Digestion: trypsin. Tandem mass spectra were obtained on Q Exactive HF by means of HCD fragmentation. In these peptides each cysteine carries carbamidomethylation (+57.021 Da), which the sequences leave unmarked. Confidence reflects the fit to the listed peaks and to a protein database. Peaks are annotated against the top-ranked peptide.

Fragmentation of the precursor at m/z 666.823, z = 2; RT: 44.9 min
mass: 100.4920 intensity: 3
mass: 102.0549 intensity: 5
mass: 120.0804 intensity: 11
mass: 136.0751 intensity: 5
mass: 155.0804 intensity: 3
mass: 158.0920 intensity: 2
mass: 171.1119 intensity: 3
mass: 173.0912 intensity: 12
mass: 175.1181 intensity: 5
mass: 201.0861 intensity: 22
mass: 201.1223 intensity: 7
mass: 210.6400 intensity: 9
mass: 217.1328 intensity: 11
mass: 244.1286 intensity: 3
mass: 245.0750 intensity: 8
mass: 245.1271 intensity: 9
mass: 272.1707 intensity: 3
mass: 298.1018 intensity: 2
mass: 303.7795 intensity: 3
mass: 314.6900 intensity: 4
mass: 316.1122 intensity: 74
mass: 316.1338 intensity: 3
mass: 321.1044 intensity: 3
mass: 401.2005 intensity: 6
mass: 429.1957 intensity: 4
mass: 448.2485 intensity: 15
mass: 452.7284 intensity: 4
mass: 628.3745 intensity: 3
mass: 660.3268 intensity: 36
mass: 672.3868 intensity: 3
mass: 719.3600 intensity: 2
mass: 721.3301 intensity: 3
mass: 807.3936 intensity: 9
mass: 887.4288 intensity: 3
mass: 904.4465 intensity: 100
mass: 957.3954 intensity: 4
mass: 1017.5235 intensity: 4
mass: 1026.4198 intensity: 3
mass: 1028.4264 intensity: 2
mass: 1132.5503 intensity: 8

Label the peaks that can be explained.
y1 175.1181; y4 448.2485; y6 660.3268; y7 807.3936; y8 904.4465; y8 2+ 452.7284; y9 1017.5235; y10 1132.5503; b2 201.0861; b3 316.1122; b4 429.1957; y1-NH3 158.0920; b3-H2O 298.1018; a2 173.0912; a4 401.2005; internal PF-CO 217.1328; internal ED 245.0750; internal PF 245.1271; imm E 102.0549; imm F 120.0804

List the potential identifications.
1. AEDLPFPDSSVR (prob. 99%)

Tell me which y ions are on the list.
y1, y4, y6, y7, y8, y9 and y10.